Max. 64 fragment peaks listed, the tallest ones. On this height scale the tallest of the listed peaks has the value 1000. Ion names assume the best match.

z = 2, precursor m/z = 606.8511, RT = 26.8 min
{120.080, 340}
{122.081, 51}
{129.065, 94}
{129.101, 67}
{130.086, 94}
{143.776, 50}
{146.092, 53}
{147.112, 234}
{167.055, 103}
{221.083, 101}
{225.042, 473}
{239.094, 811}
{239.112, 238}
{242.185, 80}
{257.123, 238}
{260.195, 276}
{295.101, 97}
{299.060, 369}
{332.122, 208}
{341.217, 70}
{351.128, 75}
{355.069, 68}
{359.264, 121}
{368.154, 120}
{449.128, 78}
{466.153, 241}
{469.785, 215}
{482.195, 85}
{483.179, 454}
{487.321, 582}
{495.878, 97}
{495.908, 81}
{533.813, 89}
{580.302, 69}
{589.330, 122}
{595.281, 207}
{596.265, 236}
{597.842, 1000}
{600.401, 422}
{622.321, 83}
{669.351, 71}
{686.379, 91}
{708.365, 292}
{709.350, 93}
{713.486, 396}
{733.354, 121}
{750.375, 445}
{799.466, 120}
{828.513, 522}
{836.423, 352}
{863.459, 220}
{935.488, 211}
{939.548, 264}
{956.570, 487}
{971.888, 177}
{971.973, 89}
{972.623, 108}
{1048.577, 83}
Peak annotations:
| m/z | ion |
|---|---|
| 147.11 | y1 |
| 260.20 | y2 |
| 359.26 | y3 |
| 487.32 | y4 |
| 600.40 | y5 |
| 713.49 | y6 |
| 828.51 | y7 |
| 956.57 | y8 |
| 257.12 | b2 |
| 129.10 | y1-18 |
| 130.09 | y1-17 |
| 242.19 | y2-18 |
| 939.55 | y8-17 |
| 469.79 | y8-18^2+ |
| 533.81 | y9-18^2+ |
| 239.11 | b2-18 |
| 368.15 | b3-17 |
| 482.20 | b4-18 |
| 483.18 | b4-17 |
| 595.28 | b5-18 |
| 596.27 | b5-17 |
| 708.37 | b6-18 |
| 709.35 | b6-17 |
| 836.42 | b7-18 |
| 935.49 | b8-18 |
| 1048.58 | b9-18 |
| 597.84 | precursor-18^2+ |
| 341.22 | internal-IQV |
Proposed sequence: QQQDLIQVLK
How sure: tentative, 50%
Other contenders: QQQDLLQVLK - tentative, 50%
These differ only by I and L, which have the same mass.

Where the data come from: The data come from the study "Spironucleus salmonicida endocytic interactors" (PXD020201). Derived from Spironucleus salmonicida. The sample: extract: native anti-HA co-immunoprecipitation eluate. The peptides come from proteins digested with trypsin. Recorded on Orbitrap Fusion Lumos.